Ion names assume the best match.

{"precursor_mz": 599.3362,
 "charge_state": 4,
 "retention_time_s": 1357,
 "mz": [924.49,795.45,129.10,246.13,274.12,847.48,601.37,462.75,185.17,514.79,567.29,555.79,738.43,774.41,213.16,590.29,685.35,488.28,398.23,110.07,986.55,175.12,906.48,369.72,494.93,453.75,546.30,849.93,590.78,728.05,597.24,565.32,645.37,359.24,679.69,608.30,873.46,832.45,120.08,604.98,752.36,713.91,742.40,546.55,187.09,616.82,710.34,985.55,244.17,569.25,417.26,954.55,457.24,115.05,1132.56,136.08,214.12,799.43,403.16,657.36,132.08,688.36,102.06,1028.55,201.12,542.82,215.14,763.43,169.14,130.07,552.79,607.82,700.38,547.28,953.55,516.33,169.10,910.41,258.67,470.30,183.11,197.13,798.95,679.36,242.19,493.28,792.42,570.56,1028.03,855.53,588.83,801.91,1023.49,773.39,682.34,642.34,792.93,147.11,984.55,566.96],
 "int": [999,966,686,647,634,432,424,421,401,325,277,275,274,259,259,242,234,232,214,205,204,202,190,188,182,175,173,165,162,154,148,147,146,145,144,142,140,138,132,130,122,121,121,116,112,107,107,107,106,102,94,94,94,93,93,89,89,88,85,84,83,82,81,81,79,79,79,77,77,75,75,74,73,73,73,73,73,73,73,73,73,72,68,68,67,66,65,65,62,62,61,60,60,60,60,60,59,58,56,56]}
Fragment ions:
  175.12 y1
  417.26 y3
  516.33 y4
  258.67 y4²⁺
  645.37 y5
  774.41 y6
  552.79 y10²⁺
  616.82 y11²⁺
  685.35 y12²⁺
  457.24 y12³⁺
  494.93 y13³⁺
  849.93 y15²⁺
  566.96 y15³⁺
  906.48 y16²⁺
  642.34 y17³⁺
  728.05 y19³⁺
  546.30 y19⁴⁺
  213.16 b2
  470.30 b4
  607.82 y11-H2O²⁺
  608.30 y11-NH3²⁺
  185.17 a2
  102.06 immonium E
  110.07 immonium H
  546.55 y19⁴⁺ M+1
Top hit: VLKELITDLHQGSSVEEVKNR - 0.99
Formula: C103H176N30O35
Calculated mass: 2393.2914 Da
Precursor mass error: +10.1 ppm
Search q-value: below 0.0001
Protein: Hemerythrin HHE cation binding domain protein (DEACI_0744, A0A8S0WLN5)
Residues: 14-34
Taxon: Acididesulfobacillus acetoxydans
Precursor neutral mass: 2393.316 Da
Order not shown by the fragments: V1-L2, K3-E4, T7-D8, G12-V15, K19-N20
Further peaks fit a co-eluting peptide: SWEGHLEALR [z=2] - b2 274.12, y3 359.24, b3 403.16, y4 488.28, b5 597.24, y5 601.37, y6 738.43, y7 795.45, b8 910.41, y8 924.49, b9 1023.49

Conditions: Species of origin: Acididesulfobacillus acetoxydans. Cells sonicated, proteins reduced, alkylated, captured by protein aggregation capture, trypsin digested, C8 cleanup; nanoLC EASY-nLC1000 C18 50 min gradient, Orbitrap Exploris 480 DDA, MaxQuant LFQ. Recorded for this sample: strain: DSM 29876; material: cells; medium: anoxic basal medium with glycerol and yeast extract; time: mid-exponential phase; treatment: nitrate as electron acceptor (20 mM nitrate). The peptides come from proteins digested with trypsin. Setup: Orbitrap Exploris 480, HCD.